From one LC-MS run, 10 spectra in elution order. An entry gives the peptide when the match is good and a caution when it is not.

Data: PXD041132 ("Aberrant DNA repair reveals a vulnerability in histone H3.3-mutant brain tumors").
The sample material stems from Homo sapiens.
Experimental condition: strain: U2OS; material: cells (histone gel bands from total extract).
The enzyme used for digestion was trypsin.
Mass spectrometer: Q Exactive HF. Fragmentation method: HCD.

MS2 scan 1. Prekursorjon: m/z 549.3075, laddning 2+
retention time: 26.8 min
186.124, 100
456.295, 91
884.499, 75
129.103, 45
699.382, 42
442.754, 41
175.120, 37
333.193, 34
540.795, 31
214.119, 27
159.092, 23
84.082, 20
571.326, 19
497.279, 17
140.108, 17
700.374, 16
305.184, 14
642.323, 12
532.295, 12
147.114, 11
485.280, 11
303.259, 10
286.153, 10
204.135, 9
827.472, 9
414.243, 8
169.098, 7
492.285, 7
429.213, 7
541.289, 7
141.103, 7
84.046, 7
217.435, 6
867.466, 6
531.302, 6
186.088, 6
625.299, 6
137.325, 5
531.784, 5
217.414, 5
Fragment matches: {"175.120": "y1", "456.295": "y3", "571.326": "y4", "699.382": "y5", "827.472": "y6", "414.243": "y6^2", "884.499": "y7", "442.754": "y7^2", "492.285": "y8^2", "214.119": "b2", "642.323": "b6", "867.466": "y7-NH3", "625.299": "b6-NH3", "186.124": "a2", "540.795": "precursor-NH3^2", "429.213": "int. GKQD", "84.046": "Imm-Q-NH3", "84.082": "Imm-K-NH3"}
Plausible peptides:
  NVGKQDPK[+56.0262]R (confidence 85%)
Molecular formula: C46H80N16O15; Calculated monoisotopic mass: 1096.5989 Da; Matched intensity: 66%; Backbone bonds with an ion: 7 of 8; Source protein: 26S proteasome non-ATPase regulatory subunit 14 (PSMD14, O00487); Measured neutral mass: 1096.600 Da; Residues the ladder does not order: P7-K8

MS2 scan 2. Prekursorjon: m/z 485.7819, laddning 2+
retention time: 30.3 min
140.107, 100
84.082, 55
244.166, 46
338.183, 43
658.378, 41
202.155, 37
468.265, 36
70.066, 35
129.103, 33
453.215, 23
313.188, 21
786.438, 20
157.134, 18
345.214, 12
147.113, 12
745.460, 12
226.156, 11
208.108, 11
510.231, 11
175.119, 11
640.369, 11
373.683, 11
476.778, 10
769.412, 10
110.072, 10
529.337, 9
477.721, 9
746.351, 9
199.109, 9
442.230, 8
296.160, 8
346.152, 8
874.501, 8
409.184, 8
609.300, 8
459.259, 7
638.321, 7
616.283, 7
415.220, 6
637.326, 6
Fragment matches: {"147.113": "y1", "244.166": "y2", "345.214": "y3", "529.337": "y4", "658.378": "y5", "786.438": "y6", "313.188": "b2", "442.230": "b3", "129.103": "y1-H2O", "226.156": "y2-H2O", "640.369": "y5-H2O", "769.412": "y6-NH3", "296.160": "b2-NH3", "157.134": "a1", "476.778": "precursor-H2O^2", "415.220": "int. EK[+56.0262]T", "70.066": "Imm-P", "84.082": "Imm-K-NH3"}
Plausible peptides:
  K[+56.0262]QEK[+56.0262]TPK (confidence 90%)
Molecular formula: C43H75N11O14; Calculated monoisotopic mass: 969.5495 Da; Matched intensity: 49%; Backbone bonds with an ion: 6 of 6; Measured neutral mass: 969.549 Da; Residues the ladder does not order: none

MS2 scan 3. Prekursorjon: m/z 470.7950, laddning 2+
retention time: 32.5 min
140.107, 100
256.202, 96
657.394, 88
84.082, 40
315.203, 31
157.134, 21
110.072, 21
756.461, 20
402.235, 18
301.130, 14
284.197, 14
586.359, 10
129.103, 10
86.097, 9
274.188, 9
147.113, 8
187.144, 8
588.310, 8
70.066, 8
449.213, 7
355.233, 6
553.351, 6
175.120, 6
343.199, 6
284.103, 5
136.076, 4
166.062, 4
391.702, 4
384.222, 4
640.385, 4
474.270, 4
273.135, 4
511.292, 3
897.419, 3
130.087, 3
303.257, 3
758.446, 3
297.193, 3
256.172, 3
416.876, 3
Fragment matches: {"147.113": "y1", "315.203": "y3", "402.235": "y4", "586.359": "y5", "657.394": "y6", "756.461": "y7", "284.197": "b2", "355.233": "b3", "129.103": "y1-H2O", "130.087": "y1-NH3", "297.193": "y3-H2O", "384.222": "y4-H2O", "157.134": "a1", "256.202": "a2", "343.199": "int. AK[+56.0262]S", "70.066": "Imm-P", "84.082": "Imm-K-NH3"}
Plausible peptides:
  K[+56.0262]VAK[+56.0262]SPAK (confidence 90%)
Molecular formula: C43H77N11O12; Calculated monoisotopic mass: 939.5753 Da; Matched intensity: 62%; Backbone bonds with an ion: 6 of 7; Source protein: Histone H1.1 (H1-1, Q02539); Measured neutral mass: 939.575 Da; Residues the ladder does not order: P6-A7

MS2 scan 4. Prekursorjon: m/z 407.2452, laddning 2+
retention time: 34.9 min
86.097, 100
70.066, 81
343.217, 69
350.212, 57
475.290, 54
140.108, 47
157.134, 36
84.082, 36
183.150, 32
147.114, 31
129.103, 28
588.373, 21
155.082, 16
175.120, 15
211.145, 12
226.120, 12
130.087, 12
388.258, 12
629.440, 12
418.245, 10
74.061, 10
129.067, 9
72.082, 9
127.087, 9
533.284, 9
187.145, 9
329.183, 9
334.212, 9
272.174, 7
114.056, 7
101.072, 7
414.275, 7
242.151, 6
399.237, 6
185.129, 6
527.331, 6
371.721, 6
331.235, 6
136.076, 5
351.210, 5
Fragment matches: {"147.114": "y1", "331.235": "y2", "388.258": "y3", "475.290": "y4", "588.373": "y5", "343.217": "y6^2", "129.067": "b2", "226.120": "b3", "129.103": "y1-H2O", "130.087": "y1-NH3", "334.212": "y6-H2O^2", "101.072": "a2", "127.087": "int. GP-CO", "155.082": "int. GP", "183.150": "int. PL-CO", "211.145": "int. PL", "242.151": "int. GK[+56.0262]", "329.183": "int. SGK[+56.0262]", "70.066": "Imm-P", "84.082": "Imm-K-NH3", "86.097": "Imm-L/I"}
Plausible peptides:
  AGPLSGK[+56.0262]K (confidence 90%)
Molecular formula: C36H64N10O11; Calculated monoisotopic mass: 812.4756 Da; Matched intensity: 68%; Backbone bonds with an ion: 6 of 7; Source protein: Probable ATP-dependent RNA helicase DDX5 (DDX5, P17844); Measured neutral mass: 812.476 Da; Residues the ladder does not order: A1-G2

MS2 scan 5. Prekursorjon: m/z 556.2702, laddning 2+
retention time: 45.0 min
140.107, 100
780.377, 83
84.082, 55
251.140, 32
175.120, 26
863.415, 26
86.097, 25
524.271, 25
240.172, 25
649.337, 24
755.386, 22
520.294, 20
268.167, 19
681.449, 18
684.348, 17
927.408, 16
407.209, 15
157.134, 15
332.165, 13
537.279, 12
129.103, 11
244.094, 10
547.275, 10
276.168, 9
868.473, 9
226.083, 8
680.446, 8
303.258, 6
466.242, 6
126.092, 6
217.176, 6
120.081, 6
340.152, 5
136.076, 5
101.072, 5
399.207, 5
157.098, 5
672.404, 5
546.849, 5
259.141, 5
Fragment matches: {"175.120": "y1", "276.168": "y2", "407.209": "y3", "520.294": "y4", "649.337": "y5", "780.377": "y6", "927.408": "y7", "332.165": "b2", "259.141": "y2-NH3", "863.415": "y7-CH4SO", "268.167": "b2-CH4SO", "399.207": "b3-CH4SO", "157.134": "a1", "524.271": "precursor-CH4SO^2", "86.097": "Imm-L/I"}
Plausible peptides:
  K[+56.0262]M[+15.9949]MEIMTR (confidence 80%)
  [+56.0262]-KM[+15.9949]MEIMTR (confidence 10%)
These differ only in where the modification sits.
Source protein: Small ribosomal subunit protein eS1 (RPS3A, P61247); Measured neutral mass: 1110.526 Da

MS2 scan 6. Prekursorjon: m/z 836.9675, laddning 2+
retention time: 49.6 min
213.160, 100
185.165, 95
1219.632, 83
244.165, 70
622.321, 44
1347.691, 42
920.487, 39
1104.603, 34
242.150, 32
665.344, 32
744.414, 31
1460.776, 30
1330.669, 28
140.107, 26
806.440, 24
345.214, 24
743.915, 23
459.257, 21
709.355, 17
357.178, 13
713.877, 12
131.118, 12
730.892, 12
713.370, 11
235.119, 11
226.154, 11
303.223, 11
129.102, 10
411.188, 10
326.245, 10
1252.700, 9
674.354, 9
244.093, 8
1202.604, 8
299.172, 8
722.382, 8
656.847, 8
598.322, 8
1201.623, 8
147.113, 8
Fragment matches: {"147.113": "y1", "244.165": "y2", "345.214": "y3", "459.257": "y4", "622.321": "y5", "806.440": "y6", "920.487": "y7", "1104.603": "y8", "1219.632": "y9", "1347.691": "y10", "674.354": "y10^2", "1460.776": "y11", "730.892": "y11^2", "213.160": "b2", "326.245": "b3", "129.102": "y1-H2O", "226.154": "y2-H2O", "1201.623": "y9-H2O", "1202.604": "y9-NH3", "1330.669": "y10-NH3", "665.344": "y10-H2O^2", "722.382": "y11-NH3^2", "185.165": "a2", "242.150": "int. IQ", "244.093": "int. QD", "299.172": "int. K[+56.0262]N", "357.178": "int. IQD", "598.322": "int. DK[+56.0262]NK[+56.0262]"}
Plausible peptides:
  LVIQDK[+56.0262]NK[+56.0262]YNTPK (confidence 90%)
Molecular formula: C76H125N19O23; Calculated monoisotopic mass: 1671.9196 Da; Matched intensity: 82%; Backbone bonds with an ion: 11 of 12; Source protein: Large ribosomal subunit protein uL18 (RPL5, P46777); Measured neutral mass: 1671.920 Da; Residues the ladder does not order: L1-V2

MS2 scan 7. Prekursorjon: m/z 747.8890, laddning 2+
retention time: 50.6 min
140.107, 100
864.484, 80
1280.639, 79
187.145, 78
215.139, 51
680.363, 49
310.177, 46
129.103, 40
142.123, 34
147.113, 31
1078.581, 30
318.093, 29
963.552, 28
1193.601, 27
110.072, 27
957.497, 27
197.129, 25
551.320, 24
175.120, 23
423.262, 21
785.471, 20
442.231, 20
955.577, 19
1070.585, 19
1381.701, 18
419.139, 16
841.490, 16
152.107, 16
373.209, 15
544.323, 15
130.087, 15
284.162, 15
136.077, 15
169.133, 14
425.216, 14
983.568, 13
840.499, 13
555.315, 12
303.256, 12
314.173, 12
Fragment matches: {"147.113": "y1", "310.177": "y2", "423.262": "y3", "551.320": "y4", "680.363": "y5", "864.484": "y6", "963.552": "y7", "1078.581": "y8", "1193.601": "y9", "1280.639": "y10", "215.139": "b2", "129.103": "y1-H2O", "130.087": "y1-NH3", "197.129": "b2-H2O", "284.162": "b3-H2O", "187.145": "a2", "314.173": "int. K[+56.0262]E", "318.093": "int. SDD", "419.139": "int. TSDD", "442.231": "int. K[+56.0262]EQ", "555.315": "int. K[+56.0262]EQI", "136.077": "Imm-Y"}
Plausible peptides:
  LTSDDVK[+56.0262]EQIYK (confidence 90%)
Molecular formula: C66H107N15O24; Calculated monoisotopic mass: 1493.7613 Da; Matched intensity: 64%; Backbone bonds with an ion: 10 of 11; Source protein: Small ribosomal subunit protein uS15 (RPS13, P62277); Measured neutral mass: 1493.763 Da; Residues the ladder does not order: L1-T2

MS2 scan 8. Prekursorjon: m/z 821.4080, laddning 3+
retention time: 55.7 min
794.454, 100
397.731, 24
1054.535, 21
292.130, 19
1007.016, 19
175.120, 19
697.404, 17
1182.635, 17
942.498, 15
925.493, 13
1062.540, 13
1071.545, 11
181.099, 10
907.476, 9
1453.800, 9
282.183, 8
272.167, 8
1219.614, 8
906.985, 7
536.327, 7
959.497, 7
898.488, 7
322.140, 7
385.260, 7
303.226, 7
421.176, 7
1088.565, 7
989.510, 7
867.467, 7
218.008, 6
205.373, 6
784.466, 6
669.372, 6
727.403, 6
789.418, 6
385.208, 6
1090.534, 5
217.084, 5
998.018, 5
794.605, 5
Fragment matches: {"175.120": "y1", "385.260": "y3", "697.404": "y6", "794.454": "y7", "397.731": "y7^2", "925.493": "y8", "1054.535": "y9", "1182.635": "y10", "1453.800": "y12", "727.403": "y12^2", "906.985": "y15^2", "942.498": "y16^2", "1007.016": "y17^2", "322.140": "b3", "907.476": "y8-H2O", "998.018": "y17-H2O^2", "1062.540": "y18-NH3^2", "292.130": "int. YQ", "421.176": "int. YQE"}
Plausible peptides:
  SAYQEAMDISK[+56.0262]KEMPPTNPIR (confidence 85%)
Molecular formula: C106H172N28O35S2; Calculated monoisotopic mass: 2461.1981 Da; Matched intensity: 70%; Backbone bonds with an ion: 12 of 20; Source protein: 14-3-3 protein sigma (SFN, P31947); Measured neutral mass: 2461.202 Da; Residues the ladder does not order: S1-Y3, M7-I9, S10-K11, P16-N18, P19-I20

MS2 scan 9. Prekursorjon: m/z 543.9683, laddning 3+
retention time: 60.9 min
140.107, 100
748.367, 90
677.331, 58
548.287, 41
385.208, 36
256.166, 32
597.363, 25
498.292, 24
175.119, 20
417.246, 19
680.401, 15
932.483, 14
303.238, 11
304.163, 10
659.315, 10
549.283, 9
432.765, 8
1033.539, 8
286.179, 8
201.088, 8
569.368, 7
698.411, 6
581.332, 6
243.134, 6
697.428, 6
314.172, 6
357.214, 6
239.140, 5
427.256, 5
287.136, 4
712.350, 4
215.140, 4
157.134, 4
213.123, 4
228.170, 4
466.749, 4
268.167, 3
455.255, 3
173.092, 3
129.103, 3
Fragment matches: {"175.119": "y1", "304.163": "y2", "417.246": "y3", "548.287": "y4", "677.331": "y5", "748.367": "y6", "932.483": "y7", "466.749": "y7^2", "1033.539": "y8", "256.166": "b2", "385.208": "b3", "498.292": "b4", "597.363": "b5", "698.411": "b6", "287.136": "y2-NH3", "659.315": "y5-H2O", "239.140": "b2-NH3", "680.401": "b6-H2O", "432.765": "b7-H2O^2", "228.170": "a2", "357.214": "a3", "569.368": "a5", "173.092": "int. AE-CO", "201.088": "int. AE", "215.140": "int. EL-CO", "243.134": "int. EL", "268.167": "int. TK[+56.0262]-H2O", "286.179": "int. TK[+56.0262]", "314.172": "int. K[+56.0262]E", "427.256": "int. K[+56.0262]EL"}
Plausible peptides:
  AK[+56.0262]ELVTK[+56.0262]AEMLER (confidence 90%)
Molecular formula: C71H124N18O23S; Calculated monoisotopic mass: 1628.8807 Da; Matched intensity: 76%; Backbone bonds with an ion: 11 of 12; Source protein: Melanoma-associated antigen 4 (MAGEA4, P43358); Measured neutral mass: 1628.883 Da; Residues the ladder does not order: A1-K2

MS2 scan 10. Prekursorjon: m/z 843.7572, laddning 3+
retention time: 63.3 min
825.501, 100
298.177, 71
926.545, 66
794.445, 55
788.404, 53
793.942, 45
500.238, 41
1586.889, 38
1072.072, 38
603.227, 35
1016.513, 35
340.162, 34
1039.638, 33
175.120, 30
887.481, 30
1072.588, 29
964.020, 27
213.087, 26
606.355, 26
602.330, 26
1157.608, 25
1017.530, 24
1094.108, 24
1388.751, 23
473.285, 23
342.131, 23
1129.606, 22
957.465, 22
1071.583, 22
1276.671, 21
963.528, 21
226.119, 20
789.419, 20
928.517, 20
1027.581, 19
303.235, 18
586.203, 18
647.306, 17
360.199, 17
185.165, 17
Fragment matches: {"603.227": "y5", "928.517": "b8", "1027.581": "b9", "606.355": "b10^2", "1586.889": "b13", "793.942": "b13^2", "963.528": "b16^2", "586.203": "y5-NH3", "794.445": "b13^2 isotope"}
Plausible peptides:
  KGLFPFTHVK[+56.0262]IFDPQNPDENE at M+1 (confidence 40%)
Measured neutral mass: 2528.250 Da (M+1 peak)